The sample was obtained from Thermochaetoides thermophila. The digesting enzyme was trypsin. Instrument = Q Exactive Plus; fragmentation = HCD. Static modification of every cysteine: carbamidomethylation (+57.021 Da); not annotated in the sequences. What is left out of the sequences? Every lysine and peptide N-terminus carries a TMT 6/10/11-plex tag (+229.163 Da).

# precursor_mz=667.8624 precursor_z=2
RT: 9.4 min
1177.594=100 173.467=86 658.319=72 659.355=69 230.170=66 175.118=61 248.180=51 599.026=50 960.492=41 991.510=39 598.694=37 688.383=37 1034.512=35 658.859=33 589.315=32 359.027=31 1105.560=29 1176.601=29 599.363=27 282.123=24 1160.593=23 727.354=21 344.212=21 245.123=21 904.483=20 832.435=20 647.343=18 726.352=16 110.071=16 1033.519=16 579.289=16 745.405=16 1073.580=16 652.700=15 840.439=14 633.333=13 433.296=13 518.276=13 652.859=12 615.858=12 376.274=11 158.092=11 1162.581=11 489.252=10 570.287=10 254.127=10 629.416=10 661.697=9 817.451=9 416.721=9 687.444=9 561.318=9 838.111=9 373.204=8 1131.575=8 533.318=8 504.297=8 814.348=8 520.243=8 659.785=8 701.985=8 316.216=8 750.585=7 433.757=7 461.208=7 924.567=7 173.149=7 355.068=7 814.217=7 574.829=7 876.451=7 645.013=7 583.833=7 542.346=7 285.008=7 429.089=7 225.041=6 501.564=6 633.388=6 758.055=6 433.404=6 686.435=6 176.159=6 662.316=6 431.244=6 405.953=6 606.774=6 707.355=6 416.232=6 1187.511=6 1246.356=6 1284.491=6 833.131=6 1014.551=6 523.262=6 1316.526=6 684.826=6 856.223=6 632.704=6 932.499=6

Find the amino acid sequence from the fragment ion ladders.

The precursor at m/z 667.8624, charge 2+, has a neutral mass of 1333.710 Da.

y series, read from the C-terminus, starting from water plus a proton (19.018):
y1 175.118: +156.100 = R
y 647.343: +472.225 = unidentified residues
y 817.451: +170.108 = maybe A + V, or G + L/I; order not shown
y 904.483: +87.032 = S
y 991.510: +87.027 = S
Delta (MH+ - last y): 343.21 = N with the terminal +229.16

We read the b series from the N-terminus, starting from a proton (1.007):
b1 344.212: +343.205 = N with the terminal +229.16
b2 431.244: +87.032 = S
b3 518.276: +87.032 = S
b4 589.315: +71.039 = A
b5 688.383: +99.068 = V
b6 745.405: +57.022 = G
b7 832.435: +87.030 = S
b8 960.492: +128.057 = Q
b9 1073.580: +113.088 = L/I
Last b -> MH+ - H2O (whole peptide): 243.13 = maybe R + S; order not shown

The complement of y 175.118 lies 87.03 from b 1073.580: S

So the match is NSSAVGSQISR, and its mass works out to 1333.715 Da. These steps cannot tell L from I.

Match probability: 0.99
Assignments: 158.092 = y1-NH3; 175.118 = y1; 230.170 = cleaved tag; 245.123 = y2-NH3; 316.216 = a1; 344.212 = b1; 431.244 = b2; 518.276 = b3; 561.318 = a4; 589.315 = b4; 647.343 = y6; 658.859 = precursor-H2O++; 659.355 = precursor-NH3++; 688.383 = b5; 745.405 = b6; 817.451 = y8; 832.435 = b7; 904.483 = y9; 932.499 = a8; 960.492 = b8; 991.510 = y10; 1073.580 = b9